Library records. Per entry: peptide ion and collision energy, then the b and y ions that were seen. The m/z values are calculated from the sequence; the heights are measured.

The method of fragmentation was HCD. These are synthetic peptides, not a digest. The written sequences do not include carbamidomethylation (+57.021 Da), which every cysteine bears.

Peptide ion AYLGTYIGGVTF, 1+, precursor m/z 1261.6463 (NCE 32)
	166.086 Th / 0.111 [y1]
	235.108 Th / 1.000 [b2]
	267.134 Th / 0.689 [y2]
	348.192 Th / 0.778 [b3]
	366.202 Th / 0.044 [y3]
	405.213 Th / 0.511 [b4]
	480.245 Th / 0.067 [y5]
	506.261 Th / 1.000 [b5]
	593.329 Th / 0.178 [y6]
	669.324 Th / 0.645 [b6]
	756.393 Th / 0.044 [y7]
	782.408 Th / 0.111 [b7]
	839.430 Th / 0.067 [b8]
	896.451 Th / 0.133 [b9]
	995.520 Th / 0.044 [b10]

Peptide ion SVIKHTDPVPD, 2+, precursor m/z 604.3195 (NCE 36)
	187.108 Th / 0.060 [b2]
	231.098 Th / 1.000 [y2]
	300.192 Th / 0.010 [b3]
	391.214 Th / 0.050 [b7 2+]
	439.740 Th / 0.040 [b8 2+]
	565.346 Th / 0.020 [b5]
	666.393 Th / 0.040 [b6]
	781.420 Th / 0.160 [b7]
	878.473 Th / 0.020 [b8]
	977.541 Th / 0.100 [b9]

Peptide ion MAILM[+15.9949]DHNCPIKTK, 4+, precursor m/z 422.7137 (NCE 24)
	147.113 Th / 0.020 [y1]
	203.085 Th / 0.100 [b2]
	248.160 Th / 0.040 [y2]
	293.700 Th / 0.020 [y5 2+]
	316.169 Th / 0.020 [b3]
	333.180 Th / 0.010 [y8 3+]
	376.255 Th / 0.040 [y3]
	420.534 Th / 0.020 [y10 3+]
	430.737 Th / 0.010 [y7 2+]
	458.229 Th / 0.240 [y11 3+]
	495.923 Th / 0.310 [y12 3+]
	499.266 Th / 0.060 [y8 2+]
	519.602 Th / 0.210 [y13 3+]
	556.779 Th / 0.070 [y9 2+]
	586.392 Th / 0.070 [y5]
	630.297 Th / 0.340 [y10 2+]
	686.839 Th / 1.000 [y11 2+]
	743.381 Th / 0.040 [y12 2+]
	746.423 Th / 0.010 [y6]

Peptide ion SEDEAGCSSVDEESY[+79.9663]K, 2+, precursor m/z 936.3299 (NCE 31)
	147.113 Th / 0.050 [y1]
	217.082 Th / 0.360 [b2]
	332.109 Th / 0.440 [b3]
	390.142 Th / 0.220 [y2]
	461.151 Th / 0.210 [b4]
	477.174 Th / 0.430 [y3]
	532.189 Th / 0.090 [b5]
	589.210 Th / 0.050 [b6]
	606.217 Th / 0.240 [y4]
	735.260 Th / 0.200 [y5]
	749.241 Th / 0.040 [b7]
	850.287 Th / 0.490 [y6]
	949.355 Th / 0.240 [y7]
	1036.387 Th / 0.430 [y8]
	1123.419 Th / 0.630 [y9]
	1266.443 Th / 0.150 [b12]
	1283.450 Th / 0.250 [y10]
	1340.471 Th / 1.000 [y11]
	1411.508 Th / 0.360 [y12]

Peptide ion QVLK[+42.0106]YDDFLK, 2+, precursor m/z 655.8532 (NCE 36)
	147.113 Th / 0.450 [y1]
	228.134 Th / 0.290 [b2]
	260.197 Th / 0.320 [y2]
	341.218 Th / 0.130 [b3]
	407.265 Th / 0.360 [y3]
	485.748 Th / 0.070 [y7 2+]
	522.292 Th / 0.350 [y4]
	637.319 Th / 0.380 [y5]
	800.383 Th / 1.000 [y6]
	970.488 Th / 0.510 [y7]
	1083.572 Th / 0.460 [y8]
	1182.641 Th / 0.020 [y9]

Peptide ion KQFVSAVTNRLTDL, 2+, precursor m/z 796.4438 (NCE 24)
	503.298 Th / 0.250 [b4]
	673.383 Th / 0.250 [b12 2+]
	730.896 Th / 1.000 [b13 2+]
	731.405 Th / 0.500 [y6]
	832.452 Th / 0.500 [y7]
	1089.590 Th / 0.750 [y10]
	1188.658 Th / 0.250 [y11]
	1335.727 Th / 0.750 [y12]

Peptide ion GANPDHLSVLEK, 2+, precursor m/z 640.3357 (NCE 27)
	129.066 Th / 0.080 [b2]
	147.113 Th / 0.200 [y1]
	243.109 Th / 0.130 [b3]
	276.155 Th / 0.180 [y2]
	340.162 Th / 0.010 [b4]
	389.239 Th / 0.130 [y3]
	413.245 Th / 0.080 [y7 2+]
	455.188 Th / 0.020 [b5]
	470.759 Th / 0.030 [y8 2+]
	488.308 Th / 0.030 [y4]
	502.762 Th / 0.010 [b10 2+]
	519.285 Th / 1.000 [y9 2+]
	575.340 Th / 0.150 [y5]
	576.306 Th / 0.500 [y10 2+]
	592.247 Th / 0.070 [b6]
	611.825 Th / 0.050 [y11 2+]
	688.424 Th / 0.110 [y6]
	705.331 Th / 0.090 [b7]
	792.363 Th / 0.050 [b8]
	825.483 Th / 0.170 [y7]
	891.432 Th / 0.140 [b9]
	940.510 Th / 0.080 [y8]
	1004.516 Th / 0.160 [b10]
	1037.563 Th / 0.450 [y9]
	1133.559 Th / 0.140 [b11]
	1151.605 Th / 0.030 [y10]

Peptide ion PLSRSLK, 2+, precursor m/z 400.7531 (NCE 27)
	147.113 Th / 0.350 [y1]
	211.144 Th / 0.180 [b2]
	260.197 Th / 0.100 [y2]
	327.700 Th / 0.050 [b6 2+]
	352.227 Th / 0.060 [y6 2+]
	541.309 Th / 0.050 [b5]
	590.362 Th / 1.000 [y5]
	654.393 Th / 0.290 [b6]
	703.446 Th / 0.770 [y6]

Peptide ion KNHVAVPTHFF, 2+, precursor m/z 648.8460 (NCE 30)
	166.086 Th / 0.050 [y1]
	243.145 Th / 0.080 [b2]
	313.155 Th / 0.190 [y2]
	380.204 Th / 0.110 [b3]
	424.243 Th / 0.010 [b8 2+]
	450.214 Th / 0.270 [y3]
	479.272 Th / 0.230 [b4]
	492.772 Th / 0.340 [b9 2+]
	527.777 Th / 0.130 [y9 2+]
	550.310 Th / 0.100 [b5]
	551.261 Th / 0.040 [y4]
	566.307 Th / 0.210 [b10 2+]
	584.799 Th / 0.080 [y10 2+]
	648.314 Th / 1.000 [y5]
	746.431 Th / 0.010 [b7]
	747.382 Th / 0.080 [y6]
	818.420 Th / 0.140 [y7]
	847.478 Th / 0.110 [b8]
	917.488 Th / 0.070 [y8]
	984.537 Th / 0.050 [b9]
	1054.547 Th / 0.060 [y9]
	1168.590 Th / 0.010 [y10]